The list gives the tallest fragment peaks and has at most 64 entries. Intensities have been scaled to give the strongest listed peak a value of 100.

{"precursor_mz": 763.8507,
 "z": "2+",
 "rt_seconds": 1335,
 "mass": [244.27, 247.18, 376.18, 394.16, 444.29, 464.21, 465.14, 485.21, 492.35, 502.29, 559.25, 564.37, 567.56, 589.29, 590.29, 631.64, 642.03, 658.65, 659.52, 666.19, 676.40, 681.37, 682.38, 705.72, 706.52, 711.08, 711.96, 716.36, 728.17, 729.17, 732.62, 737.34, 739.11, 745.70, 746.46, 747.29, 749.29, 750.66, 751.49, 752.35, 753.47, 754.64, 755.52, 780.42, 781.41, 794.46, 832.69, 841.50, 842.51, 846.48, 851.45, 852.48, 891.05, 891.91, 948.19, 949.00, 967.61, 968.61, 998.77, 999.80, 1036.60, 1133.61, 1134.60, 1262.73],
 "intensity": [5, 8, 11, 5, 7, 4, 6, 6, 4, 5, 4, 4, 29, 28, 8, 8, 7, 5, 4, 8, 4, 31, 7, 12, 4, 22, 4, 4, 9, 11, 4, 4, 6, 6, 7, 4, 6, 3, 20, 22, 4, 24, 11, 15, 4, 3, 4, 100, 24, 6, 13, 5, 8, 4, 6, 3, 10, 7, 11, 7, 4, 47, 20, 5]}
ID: YTEPNAAVGC[+57.0215]GPYK - 99%
Monoisotopic mass: 1525.6871 Da | Precursor mass error: -0.2 ppm | Explained intensity: 32% | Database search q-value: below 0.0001 | Order not shown by the fragments: Y1-T2, N5-A6, G9-C10, G11-K14
Explained peaks:
ion	m/z
b2-H2O	247.18
b3-H2O	376.18
b3	394.16
y4	464.21
y11++	567.56
b6	676.40
y6	681.37
b7-H2O	729.17
y7	780.42
y7 isotope	781.41
b8	846.48
y8	851.45
y8 isotope	852.48
y10	1036.60
y11	1133.61
y11 isotope	1134.60
y12	1262.73

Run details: Species: Eubacterium limosum. Anaerobic cultures harvested at OD600 0.45; cryogrinding, RIPA and urea/thiourea lysis, TCA precipitation, trypsin digestion; 2D LC (high-pH C18, 8 fractions, then low-pH C18) on Orbitrap Fusion with CID/ETD ion-trap MS2. The sample: strain: ATCC 8486; material: cells; medium: defined medium with 50 mM proline betaine; treatment: growth substrate proline betaine. For digestion, trypsin was used. Run on Orbitrap Fusion. Fragment m/z values are accurate only to about 0.5.